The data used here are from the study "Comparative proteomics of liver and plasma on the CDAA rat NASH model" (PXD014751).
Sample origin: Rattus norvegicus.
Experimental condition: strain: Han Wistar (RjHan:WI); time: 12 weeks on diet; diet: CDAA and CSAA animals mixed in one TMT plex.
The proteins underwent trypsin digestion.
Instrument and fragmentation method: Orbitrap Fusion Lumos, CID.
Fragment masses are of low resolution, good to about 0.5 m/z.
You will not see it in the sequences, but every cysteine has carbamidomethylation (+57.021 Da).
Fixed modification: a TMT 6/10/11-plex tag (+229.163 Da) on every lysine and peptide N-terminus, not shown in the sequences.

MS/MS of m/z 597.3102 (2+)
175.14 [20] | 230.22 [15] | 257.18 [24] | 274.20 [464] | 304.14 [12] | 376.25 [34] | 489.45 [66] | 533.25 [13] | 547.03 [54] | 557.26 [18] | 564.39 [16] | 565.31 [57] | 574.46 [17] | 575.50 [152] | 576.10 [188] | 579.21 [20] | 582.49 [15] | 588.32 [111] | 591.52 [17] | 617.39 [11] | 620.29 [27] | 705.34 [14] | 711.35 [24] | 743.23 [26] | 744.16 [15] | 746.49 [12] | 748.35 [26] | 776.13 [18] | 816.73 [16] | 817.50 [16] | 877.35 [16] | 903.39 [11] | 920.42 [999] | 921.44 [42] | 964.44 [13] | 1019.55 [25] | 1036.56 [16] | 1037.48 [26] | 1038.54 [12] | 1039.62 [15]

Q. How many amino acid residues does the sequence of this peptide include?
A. Length: 9 residues.

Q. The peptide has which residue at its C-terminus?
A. Arginine, i.e. R.

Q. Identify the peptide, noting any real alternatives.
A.
1. STAMQGDVR: 99%

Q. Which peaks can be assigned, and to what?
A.
y1 175.14
y2-NH3 257.18
y2 274.20
b3 489.45
precursor-H2O++ 588.32
b4 620.29
b5 748.35
b7 920.42
b7 isotope 921.44
b8 1019.55

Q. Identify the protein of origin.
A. Glycerate kinase (Glyctk, Q0VGK3), residues 334 to 342.